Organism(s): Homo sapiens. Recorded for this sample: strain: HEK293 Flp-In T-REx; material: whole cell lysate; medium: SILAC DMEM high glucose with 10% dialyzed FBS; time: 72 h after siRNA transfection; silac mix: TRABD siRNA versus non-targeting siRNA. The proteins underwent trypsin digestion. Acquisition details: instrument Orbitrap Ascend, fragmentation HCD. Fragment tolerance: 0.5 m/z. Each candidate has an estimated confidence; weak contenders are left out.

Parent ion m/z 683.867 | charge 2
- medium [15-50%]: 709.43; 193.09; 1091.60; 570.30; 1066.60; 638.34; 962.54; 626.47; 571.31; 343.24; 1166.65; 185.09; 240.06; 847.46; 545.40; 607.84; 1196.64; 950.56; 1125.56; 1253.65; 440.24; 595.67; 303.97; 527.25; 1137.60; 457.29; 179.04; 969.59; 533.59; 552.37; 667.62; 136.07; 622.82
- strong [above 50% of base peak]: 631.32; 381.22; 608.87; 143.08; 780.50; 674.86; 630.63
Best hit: ISDTGLAAGTVPEK(+8)
P(correct): 0.99
Other contenders: none close
PTMs: a heavy SILAC label on K14
Bonds covered: 7 of 13
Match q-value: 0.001
Source protein: Lysine-specific demethylase 3B (KDM3B, Q7LBC6)
Residues: 436-449
Measured neutral mass: 1365.719 Da
Order taken from the database: D3-T4, G5-L6, G9-V11, P12-K14
Ions assigned: 381.22 y_3 | 638.34 y_6 | 709.43 y_7 | 780.50 y_8 | 950.56 y_10 | 1166.65 y_12 | 1253.65 y_13 | 674.86 prec-H2O++